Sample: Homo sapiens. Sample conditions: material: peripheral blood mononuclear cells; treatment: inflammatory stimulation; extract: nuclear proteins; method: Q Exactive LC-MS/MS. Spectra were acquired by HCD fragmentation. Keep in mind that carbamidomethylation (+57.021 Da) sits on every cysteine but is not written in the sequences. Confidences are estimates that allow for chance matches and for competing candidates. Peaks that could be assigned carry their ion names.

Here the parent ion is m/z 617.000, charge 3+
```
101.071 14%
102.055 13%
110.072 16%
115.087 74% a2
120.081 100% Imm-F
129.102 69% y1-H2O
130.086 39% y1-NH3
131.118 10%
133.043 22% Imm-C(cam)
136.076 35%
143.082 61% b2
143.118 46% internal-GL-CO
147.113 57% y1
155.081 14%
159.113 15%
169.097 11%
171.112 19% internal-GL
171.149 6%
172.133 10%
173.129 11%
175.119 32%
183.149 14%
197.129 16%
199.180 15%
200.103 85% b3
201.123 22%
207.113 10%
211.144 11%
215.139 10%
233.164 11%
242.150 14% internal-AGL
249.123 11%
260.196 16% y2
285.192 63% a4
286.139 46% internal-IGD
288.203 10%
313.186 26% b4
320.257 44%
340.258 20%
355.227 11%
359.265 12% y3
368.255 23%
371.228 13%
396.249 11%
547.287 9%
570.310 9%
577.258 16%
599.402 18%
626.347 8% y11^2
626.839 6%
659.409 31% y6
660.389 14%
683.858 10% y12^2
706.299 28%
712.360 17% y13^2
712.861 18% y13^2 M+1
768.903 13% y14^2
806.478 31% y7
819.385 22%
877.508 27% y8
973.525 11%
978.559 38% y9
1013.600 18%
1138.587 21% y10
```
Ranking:
* AAGLIGDLCTAFGKDVLK (confident)
Molecular formula: C82H137N21O25S
Calculated monoisotopic mass: 1847.9815 Da
Intensity explained: 62%
Organism: Homo sapiens
Observed mass: 1847.978 Da
Residues the ladder does not order: G13-D15